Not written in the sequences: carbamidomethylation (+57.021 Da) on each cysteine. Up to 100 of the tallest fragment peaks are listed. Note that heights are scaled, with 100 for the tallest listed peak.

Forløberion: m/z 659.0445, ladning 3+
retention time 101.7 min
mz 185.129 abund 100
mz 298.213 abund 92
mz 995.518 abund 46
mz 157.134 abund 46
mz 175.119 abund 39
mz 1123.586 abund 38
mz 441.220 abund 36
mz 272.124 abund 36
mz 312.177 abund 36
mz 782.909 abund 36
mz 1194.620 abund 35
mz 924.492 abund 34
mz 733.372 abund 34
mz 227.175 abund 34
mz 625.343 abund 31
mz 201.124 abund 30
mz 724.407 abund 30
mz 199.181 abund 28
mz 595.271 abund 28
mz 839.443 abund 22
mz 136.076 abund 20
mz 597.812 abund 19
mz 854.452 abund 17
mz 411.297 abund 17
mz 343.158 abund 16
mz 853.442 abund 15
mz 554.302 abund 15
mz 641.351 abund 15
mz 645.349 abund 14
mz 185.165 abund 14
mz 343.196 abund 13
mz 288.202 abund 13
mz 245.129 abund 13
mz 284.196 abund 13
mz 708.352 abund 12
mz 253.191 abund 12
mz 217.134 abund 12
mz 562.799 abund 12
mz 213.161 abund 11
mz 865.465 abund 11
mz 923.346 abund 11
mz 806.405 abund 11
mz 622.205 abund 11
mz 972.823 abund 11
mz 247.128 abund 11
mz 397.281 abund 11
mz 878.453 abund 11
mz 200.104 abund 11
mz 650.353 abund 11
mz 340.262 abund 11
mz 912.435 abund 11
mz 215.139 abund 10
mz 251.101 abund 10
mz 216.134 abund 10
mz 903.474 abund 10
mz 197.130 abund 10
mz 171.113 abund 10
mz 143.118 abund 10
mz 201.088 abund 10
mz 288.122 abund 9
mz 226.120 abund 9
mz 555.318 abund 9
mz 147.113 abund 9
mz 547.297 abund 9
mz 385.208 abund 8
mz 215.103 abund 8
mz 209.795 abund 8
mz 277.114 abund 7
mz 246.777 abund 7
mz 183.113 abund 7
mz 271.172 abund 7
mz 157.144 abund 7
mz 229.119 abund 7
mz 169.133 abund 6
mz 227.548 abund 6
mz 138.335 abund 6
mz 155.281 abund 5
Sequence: ALLLVGDVAQAAEVAIEHR
Assignment confidence: 99%
Close rivals: -
Modifications: none; Chemical formula: C87H147N25O27; Precursor mass error: +11.0 ppm; Intensity explained: 68%; Backbone bonds with an ion: 15 of 18; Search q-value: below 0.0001; Protein: Vacuolar protein sorting-associated protein 16 homolog (Vps16, Q920Q4); Position in protein: 787-805; Residues the ladder does not order: A1-L2, G6-V8
Labelled peaks: b2 (185.129), b3 (298.213), y9 (995.518), a2 (157.134), y1 (175.119), y10 (1123.586), y3 (441.220), internal VGD (272.124), y2 (312.177), y15^2 (782.909), y11 (1194.620), y8 (924.492), y14^2 (733.372), internal LL (227.175), y5 (625.343), internal EV-28 (201.124), y6 (724.407), internal LL-28 (199.181), y16^2 (839.443), y11^2 (597.812), b4 (411.297), internal GDVA (343.158), y7 (853.442), y4 (554.302), internal LV-28 (185.165), internal VAI (284.196), internal LV (213.161), internal AQ (200.104), internal VA (171.113), internal VA-28 (143.118), internal AE (201.088), internal LVGD (385.208), internal DV (215.103), internal EV (229.119)

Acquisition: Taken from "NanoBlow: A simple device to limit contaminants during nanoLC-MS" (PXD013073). Organism of origin: Mus musculus. The proteins had been digested by trypsin. Instrument and fragmentation method: Q Exactive, HCD.